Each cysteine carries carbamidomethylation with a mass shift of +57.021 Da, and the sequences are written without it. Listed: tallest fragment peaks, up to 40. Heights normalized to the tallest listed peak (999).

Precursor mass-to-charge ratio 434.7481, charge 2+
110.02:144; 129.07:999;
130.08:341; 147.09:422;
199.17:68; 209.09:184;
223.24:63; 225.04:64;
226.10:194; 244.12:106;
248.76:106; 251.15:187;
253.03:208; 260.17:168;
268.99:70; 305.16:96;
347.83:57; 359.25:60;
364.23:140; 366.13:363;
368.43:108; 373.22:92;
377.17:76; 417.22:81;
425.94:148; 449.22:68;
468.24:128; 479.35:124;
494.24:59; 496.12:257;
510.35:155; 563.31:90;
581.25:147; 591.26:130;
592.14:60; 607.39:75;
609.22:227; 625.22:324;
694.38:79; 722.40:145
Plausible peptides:
* DKDHLLK, probability 0.99
Modified residues: none; Precursor error: +0.3 ppm; Bond coverage: 6 of 6; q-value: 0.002; Precursor neutral mass: 867.482 Da
Fragment ions: 147.09 = y1 | 260.17 = y2 | 373.22 = y3 | 510.35 = y4 | 625.22 = y5 | 377.17 = y6++ | 244.12 = b2 | 359.25 = b3 | 496.12 = b4 | 248.76 = b4++ | 609.22 = b5 | 722.40 = b6 | 129.07 = y1-H2O | 607.39 = y5-H2O | 226.10 = b2-H2O | 591.26 = b5-H2O | 468.24 = a4 | 581.25 = a5 | 694.38 = a6 | 425.94 = precursor-H2O++ | 110.02 = Imm-H | 592.14 = b5-H2O iso1

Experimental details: Enzymatic digestion was performed using trypsin. The mass spectrometer was Orbitrap Fusion Lumos. Fragment tolerance: 0.5 m/z.